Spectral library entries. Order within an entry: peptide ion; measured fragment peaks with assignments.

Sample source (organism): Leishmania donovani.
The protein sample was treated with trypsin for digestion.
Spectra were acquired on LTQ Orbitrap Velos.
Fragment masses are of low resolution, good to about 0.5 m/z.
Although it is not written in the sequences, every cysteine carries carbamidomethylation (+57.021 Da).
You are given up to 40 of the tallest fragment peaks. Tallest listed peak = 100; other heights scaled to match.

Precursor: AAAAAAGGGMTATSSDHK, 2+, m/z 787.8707
240.04 18
252.17 10
287.17 10
311.15 26
356.21 40 b5
368.22 10
427.30 23 b6
445.26 11
480.88 10
499.21 12
513.34 11 a8
523.23 19 b8-H2O
528.29 10
541.19 12 b8
542.40 34
555.23 15 y5-H2O
559.30 23
573.27 42 y5
636.40 15
642.42 14
674.51 21 y6
683.18 12
729.37 18 b10
743.45 10 y17-H2O²⁺
745.31 15 y7
753.36 17
759.49 13
846.46 38 y8
961.37 10
977.59 12 y9
1034.35 15 y10
1091.57 15 y11
1092.49 31
1130.63 23
1148.48 100 y12
1150.33 17
1219.57 29 y13
1274.58 13
1290.67 26 y14
1352.85 17
Match probability: 99%

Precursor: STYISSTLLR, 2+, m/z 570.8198
203.04 11
231.11 18
277.21 12
288.14 20 y2
315.17 20
330.20 18
334.16 34 b3-H2O
341.24 12
352.23 30 b3
357.29 14
401.31 12 y3
421.24 13
437.30 21 a4
439.40 18
443.34 12
465.23 28 b4
499.30 19
506.33 13
508.30 15
516.24 17
526.32 18
534.34 26 b5-H2O
589.39 38 y5
597.29 21
640.46 22
676.40 100 y6
677.44 15 y6+i
696.41 34
706.53 17
742.54 24
775.41 16
780.61 11
783.55 17
789.53 48 y7
809.40 15
846.39 13
875.55 20
909.45 28
952.63 30 y8
974.53 31
Match probability: 99%